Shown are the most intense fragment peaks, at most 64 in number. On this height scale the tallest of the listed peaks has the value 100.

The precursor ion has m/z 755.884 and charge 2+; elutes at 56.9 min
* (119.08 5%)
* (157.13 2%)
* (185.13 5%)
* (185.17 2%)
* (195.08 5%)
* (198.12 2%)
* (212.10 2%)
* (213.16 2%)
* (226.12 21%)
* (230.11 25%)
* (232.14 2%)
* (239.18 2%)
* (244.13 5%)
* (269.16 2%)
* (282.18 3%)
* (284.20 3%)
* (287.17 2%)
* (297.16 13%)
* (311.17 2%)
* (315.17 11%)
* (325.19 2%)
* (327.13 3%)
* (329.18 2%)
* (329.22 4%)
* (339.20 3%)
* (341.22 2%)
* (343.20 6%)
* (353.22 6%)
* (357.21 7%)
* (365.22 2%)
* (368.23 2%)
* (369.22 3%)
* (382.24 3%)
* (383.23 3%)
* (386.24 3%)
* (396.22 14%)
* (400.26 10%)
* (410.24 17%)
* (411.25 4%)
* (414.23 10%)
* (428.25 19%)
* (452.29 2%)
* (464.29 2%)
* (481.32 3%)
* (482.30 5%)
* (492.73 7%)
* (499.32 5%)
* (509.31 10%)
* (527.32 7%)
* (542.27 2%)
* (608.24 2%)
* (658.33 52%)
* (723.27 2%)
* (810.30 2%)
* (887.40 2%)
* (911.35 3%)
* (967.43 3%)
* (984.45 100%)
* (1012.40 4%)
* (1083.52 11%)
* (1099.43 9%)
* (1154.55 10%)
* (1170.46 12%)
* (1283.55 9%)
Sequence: GSVIAVPNDPSNQGR
Match confidence: 0.99
Also possible: none
Modified residues: none
Chemical formula: C62H103N21O23
Calculated monoisotopic mass: 1509.7536 Da
Bond coverage: 7 of 14
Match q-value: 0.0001
Stretches of unproven order: G1-V3, N8-D9, P10-Q13, G14-R15
Annotated peaks: {"y9": 984.45, "y6": 658.33, "b3-H2O": 226.12, "b5": 428.25, "b5-H2O": 410.24, "y10": 1083.52, "b6-H2O": 509.31, "y11": 1154.55, "a5": 400.26, "b6": 527.32, "b4": 357.21, "y9(2+)": 492.73, "a6": 499.32, "b3": 244.13, "IA internal": 185.13, "a4": 329.22, "PND internal": 327.13, "y9-NH3": 967.43, "VIA internal": 284.20, "b4-H2O": 339.20, "PN internal": 212.10, "y10(2+)": 542.27, "IA-CO internal": 157.13, "VI internal": 213.16, "y8": 887.40, "VI-CO internal": 185.17, "y2": 232.14, "VPN internal": 311.17}

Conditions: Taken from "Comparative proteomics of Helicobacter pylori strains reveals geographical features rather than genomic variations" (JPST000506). Digestion: trypsin.